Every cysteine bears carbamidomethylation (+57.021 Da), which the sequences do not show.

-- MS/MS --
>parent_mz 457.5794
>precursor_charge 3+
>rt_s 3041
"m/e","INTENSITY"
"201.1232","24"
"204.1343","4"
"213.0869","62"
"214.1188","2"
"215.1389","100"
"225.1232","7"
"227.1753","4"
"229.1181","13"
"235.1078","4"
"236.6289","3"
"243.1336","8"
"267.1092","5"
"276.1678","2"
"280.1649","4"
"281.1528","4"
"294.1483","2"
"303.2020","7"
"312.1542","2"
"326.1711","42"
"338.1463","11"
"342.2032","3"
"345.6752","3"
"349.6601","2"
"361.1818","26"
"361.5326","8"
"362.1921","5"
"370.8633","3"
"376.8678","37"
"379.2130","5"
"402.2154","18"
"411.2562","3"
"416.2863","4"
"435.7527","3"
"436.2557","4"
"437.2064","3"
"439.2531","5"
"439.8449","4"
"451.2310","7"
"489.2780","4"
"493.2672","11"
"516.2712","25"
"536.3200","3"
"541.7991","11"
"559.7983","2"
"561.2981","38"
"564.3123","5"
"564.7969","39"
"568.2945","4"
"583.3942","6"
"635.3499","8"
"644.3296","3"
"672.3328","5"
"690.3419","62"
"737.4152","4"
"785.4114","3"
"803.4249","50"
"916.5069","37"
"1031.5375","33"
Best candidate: [Gln->pyro-Glu]-QTILELEEEKR [99%]
Mods: cyclisation to pyroglutamate on the N-terminus
Elemental formula: C59H99N15O22
Intensity explained: 37%
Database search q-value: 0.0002
Organism: Homo sapiens
Neutral mass: 1369.716 Da
Order not fixed by the main ion series: Q1-T2, E8-R11
Ions assigned:
b2: 213.09
y4++: 281.15
b3: 326.17
y5++: 345.68
y6++: 402.22
b4: 439.25
y4: 561.30
b5: 568.29
y5-H2O: 672.33
y5: 690.34
y6-H2O: 785.41
y6: 803.42

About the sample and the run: In terms of species, the sample is from Homo sapiens. Experimental condition: strain: HEK293T; material: cells; genotype: HER2 overexpression. For digestion, trypsin was used. The spectra come from Q Exactive, and fragmentation was by HCD.